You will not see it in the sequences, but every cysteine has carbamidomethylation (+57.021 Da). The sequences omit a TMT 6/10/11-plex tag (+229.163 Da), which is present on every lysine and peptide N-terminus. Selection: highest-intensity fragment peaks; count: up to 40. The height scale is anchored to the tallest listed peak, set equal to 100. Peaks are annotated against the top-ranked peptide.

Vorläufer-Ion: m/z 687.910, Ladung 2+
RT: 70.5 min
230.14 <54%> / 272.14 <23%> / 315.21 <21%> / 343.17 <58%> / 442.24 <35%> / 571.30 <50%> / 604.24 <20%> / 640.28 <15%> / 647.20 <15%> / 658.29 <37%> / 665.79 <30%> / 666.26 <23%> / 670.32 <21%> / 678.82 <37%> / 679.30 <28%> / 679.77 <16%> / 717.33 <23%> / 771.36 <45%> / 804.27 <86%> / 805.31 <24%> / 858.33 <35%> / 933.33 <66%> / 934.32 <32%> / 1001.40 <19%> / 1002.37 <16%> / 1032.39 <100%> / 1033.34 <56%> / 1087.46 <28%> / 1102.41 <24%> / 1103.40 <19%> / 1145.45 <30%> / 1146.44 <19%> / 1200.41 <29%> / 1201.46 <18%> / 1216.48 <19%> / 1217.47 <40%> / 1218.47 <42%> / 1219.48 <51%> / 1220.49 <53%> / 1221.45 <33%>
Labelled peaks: y5 604.24; y6 +L 717.33; y7 +S 804.27; y8 +E 933.33; y9 +V 1032.39; b1 +L 343.17; b2 +V 442.24; b3 +E 571.30; b4 +S 658.29; b5 +L 771.36; b6 +S 858.33; b8 +TQ 1087.46; b9 +I 1200.41; b4-H2O 640.28; a1 315.21; p-H2O++ 678.82; y7 isotope 805.31; y8 isotope 934.32; y9 isotope 1033.34; b9 isotope 1201.46
Best match: LVESLSTQIR (confidence 0.99)
Modifications: only the fixed ones
Calculated mass: 1373.8081 Da
Protein: RAS protein activator like-3 (RASAL3, Q86YV0)
Protein positions: 911-920
Species: Homo sapiens
Stretches of unproven order: T7-Q8

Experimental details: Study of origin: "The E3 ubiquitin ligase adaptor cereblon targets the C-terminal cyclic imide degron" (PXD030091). Species listed for the study: Homo sapiens and Bos taurus. Experimental condition: strain: MM.1S; material: cells. The proteins underwent trypsin digestion. The peptide ions were fragmented by CID; the mass spectrometer was Orbitrap Fusion Lumos. Fragment masses are of low resolution, good to about 0.5 m/z.